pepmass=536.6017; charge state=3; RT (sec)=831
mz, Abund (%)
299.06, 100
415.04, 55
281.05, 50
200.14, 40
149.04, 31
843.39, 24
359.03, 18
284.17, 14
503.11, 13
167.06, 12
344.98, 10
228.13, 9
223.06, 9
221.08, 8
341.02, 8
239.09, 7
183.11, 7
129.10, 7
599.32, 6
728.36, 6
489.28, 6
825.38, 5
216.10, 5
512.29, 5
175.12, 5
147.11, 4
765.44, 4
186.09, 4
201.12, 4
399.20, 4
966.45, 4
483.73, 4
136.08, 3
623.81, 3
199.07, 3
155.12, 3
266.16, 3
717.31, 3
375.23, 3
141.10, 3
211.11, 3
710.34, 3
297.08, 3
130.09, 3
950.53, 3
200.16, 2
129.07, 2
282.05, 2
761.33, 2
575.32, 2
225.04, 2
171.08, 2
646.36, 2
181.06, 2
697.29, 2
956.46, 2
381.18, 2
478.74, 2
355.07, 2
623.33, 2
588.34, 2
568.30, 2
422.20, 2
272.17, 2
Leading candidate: SQEQGQGQGPVHSIR
Confidence in the match: fairly confident, 90%
Modified residues: none | Monoisotopic mass: 1606.7812 Da | Backbone bonds with an ion: 7 of 14 | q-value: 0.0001 | Observed mass: 1606.783 Da | Order not fixed by the main ion series: S1-Q2, E3-Q4, G5-Q6, G7-Q8, G9-V11, S13-I14
Fragment assignments: 175.12 (y1); 199.07 (b2-NH3); 216.10 (b2); 375.23 (y3); 512.29 (y4); 568.30 (y11²⁺); 623.33 (y12-H2O²⁺); 623.81 (y12-NH3²⁺); 697.29 (b7-H2O); 765.44 (y7); 950.53 (y9)

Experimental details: Organism of origin: Arabidopsis thaliana. Protein digestion was performed with trypsin. Instrument = Orbitrap Exploris 480; fragmentation = HCD.